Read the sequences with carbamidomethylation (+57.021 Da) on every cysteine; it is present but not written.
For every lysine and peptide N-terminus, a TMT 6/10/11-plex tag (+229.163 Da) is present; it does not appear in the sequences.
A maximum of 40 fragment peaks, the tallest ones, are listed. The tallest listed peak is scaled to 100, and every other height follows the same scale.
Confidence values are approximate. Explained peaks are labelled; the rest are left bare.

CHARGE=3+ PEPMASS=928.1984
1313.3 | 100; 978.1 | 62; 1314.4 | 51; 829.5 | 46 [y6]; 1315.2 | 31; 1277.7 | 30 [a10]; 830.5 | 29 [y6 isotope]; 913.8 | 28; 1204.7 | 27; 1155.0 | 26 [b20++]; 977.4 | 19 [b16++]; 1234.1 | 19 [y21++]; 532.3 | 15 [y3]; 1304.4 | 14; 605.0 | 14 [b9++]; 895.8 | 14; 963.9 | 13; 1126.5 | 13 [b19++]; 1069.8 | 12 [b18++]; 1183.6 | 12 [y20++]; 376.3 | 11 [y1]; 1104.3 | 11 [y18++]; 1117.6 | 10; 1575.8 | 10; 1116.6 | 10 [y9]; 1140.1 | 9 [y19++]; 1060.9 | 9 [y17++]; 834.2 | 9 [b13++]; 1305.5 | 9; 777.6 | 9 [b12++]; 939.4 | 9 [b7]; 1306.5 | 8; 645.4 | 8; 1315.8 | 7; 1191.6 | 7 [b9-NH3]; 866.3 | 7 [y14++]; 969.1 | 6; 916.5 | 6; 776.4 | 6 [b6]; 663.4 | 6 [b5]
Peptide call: STSASLYIRPTFIGTEPSLGVK [99%]
PTMs: only the fixed ones | Calculated mass: 2781.5682 Da | Precursor error: +1.8 ppm | Matched intensity: 46% | Cleavages seen: 16 of 21 | Protein match: Branched-chain-amino-acid aminotransferase, cytosolic (BCAT1, P54687) | Species: Homo sapiens | Specificity: one end was not made by the enzyme

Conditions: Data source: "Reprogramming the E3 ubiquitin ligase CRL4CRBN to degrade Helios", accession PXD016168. The sample was prepared from Homo sapiens. Sample details: run type: fraction series; strain: Jurkat; material: cells; health: T-cell acute lymphoblastic leukemia cell line; time: 4 hours; tmt channels: vehicle (DMSO) x3, ALV1 1 µM, ALV2 1 µM; fraction: 5. Cleaved with trypsin. Acquired on Orbitrap Fusion Lumos with CID. Fragment masses are of low resolution, good to about 0.5 m/z.